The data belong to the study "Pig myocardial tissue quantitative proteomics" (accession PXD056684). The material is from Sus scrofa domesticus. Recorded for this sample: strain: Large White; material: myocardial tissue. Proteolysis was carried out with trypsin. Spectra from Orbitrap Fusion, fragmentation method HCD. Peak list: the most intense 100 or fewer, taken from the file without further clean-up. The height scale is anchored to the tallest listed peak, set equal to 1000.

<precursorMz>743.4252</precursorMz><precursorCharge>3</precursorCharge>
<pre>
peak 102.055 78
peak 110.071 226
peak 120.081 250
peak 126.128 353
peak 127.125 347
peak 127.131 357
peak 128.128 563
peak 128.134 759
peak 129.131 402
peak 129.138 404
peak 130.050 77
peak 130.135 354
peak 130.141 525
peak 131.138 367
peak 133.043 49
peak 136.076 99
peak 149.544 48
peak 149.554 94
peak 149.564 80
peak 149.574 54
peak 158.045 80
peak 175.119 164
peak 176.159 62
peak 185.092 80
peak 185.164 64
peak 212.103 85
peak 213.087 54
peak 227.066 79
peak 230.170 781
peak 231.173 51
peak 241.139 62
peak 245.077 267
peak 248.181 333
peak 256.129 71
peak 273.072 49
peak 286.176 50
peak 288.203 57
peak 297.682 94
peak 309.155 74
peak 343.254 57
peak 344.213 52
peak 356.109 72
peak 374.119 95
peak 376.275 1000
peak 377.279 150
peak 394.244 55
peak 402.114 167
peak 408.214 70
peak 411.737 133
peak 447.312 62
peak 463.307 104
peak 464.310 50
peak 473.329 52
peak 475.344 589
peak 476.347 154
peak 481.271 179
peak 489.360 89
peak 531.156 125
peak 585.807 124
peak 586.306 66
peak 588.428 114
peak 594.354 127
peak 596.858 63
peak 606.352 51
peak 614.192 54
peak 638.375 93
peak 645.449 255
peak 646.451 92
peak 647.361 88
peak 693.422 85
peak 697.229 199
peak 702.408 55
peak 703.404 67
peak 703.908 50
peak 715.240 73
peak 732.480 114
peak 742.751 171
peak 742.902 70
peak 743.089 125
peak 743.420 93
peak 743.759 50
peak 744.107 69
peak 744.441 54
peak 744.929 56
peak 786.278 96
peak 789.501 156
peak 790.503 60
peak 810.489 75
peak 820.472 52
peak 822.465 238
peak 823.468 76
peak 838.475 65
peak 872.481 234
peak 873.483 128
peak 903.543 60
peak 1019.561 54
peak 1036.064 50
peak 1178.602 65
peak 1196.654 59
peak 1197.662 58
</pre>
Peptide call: [TMT6plex]-NHLVEIPPNLPSSLAELR, 99%
Chemical formula: C97[13C]4H167N26[15N]O29
Theoretical neutral mass: 2227.2528 Da
Precursor error: +0.5 ppm
Share of listed intensity explained: 49%
Cleavages seen: 10 of 17
What each peak is: 230.170 = intact tag, 128.134 = reporter ion, 128.128 = reporter ion, 130.141 = reporter ion, 129.138 = reporter ion, 129.131 = reporter ion, 131.138 = reporter ion, 127.131 = reporter ion, 130.135 = reporter ion, 126.128 = reporter ion, 127.125 = reporter ion, 822.465 = b5, 872.481 = y8, 110.071 = imm H, 481.271 = b2, 175.119 = y1, 411.737 = b5++, 873.483 = y8 isotope, 594.354 = b3, 297.682 = b3++, 743.420 = prec+++, 647.361 = y12++, 693.422 = b4, 102.055 = imm E, 823.468 = b5 isotope, 241.139 = b2++, 1196.654 = y11, 1197.662 = y11 isotope, 288.203 = y2, 344.213 = b1, 231.173 = intact tag isotope, 743.759 = prec+++ isotope